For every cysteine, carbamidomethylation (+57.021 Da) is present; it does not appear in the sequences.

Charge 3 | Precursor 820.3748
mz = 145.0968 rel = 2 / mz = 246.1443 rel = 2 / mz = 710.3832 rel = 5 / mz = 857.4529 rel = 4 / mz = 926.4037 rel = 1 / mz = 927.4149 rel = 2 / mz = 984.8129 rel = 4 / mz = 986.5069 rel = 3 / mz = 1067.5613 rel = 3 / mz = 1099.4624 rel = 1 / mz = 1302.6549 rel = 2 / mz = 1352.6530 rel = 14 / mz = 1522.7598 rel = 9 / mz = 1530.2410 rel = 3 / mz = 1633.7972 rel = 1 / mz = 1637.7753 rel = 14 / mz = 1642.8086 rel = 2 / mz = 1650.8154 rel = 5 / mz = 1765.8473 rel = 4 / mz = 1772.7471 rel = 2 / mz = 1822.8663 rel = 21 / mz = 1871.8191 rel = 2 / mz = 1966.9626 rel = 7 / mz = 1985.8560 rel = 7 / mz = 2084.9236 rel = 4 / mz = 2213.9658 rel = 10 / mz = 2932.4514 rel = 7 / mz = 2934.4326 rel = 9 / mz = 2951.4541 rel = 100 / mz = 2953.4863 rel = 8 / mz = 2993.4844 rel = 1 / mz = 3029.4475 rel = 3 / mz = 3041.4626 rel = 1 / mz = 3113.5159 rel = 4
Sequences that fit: {"NHKEEM(+15.99)SQLTGQNSGDVNVEIN": "55%"}
Neutral mass: 2458.103 Da
Fragment matches:
b20	2213.9658
b18	1985.8560
b19	2084.9236
b16	1772.7471
y2	246.1443
b17	1871.8191

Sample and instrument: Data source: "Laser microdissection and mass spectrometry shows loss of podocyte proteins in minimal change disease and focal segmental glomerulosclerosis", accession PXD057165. The origin of the sample is Homo sapiens. Sample conditions: material: kidney glomeruli (laser-microdissected, FFPE biopsy); clinical group: membranous nephropathy. The peptides come from proteins digested with trypsin. Data were collected on Q Exactive.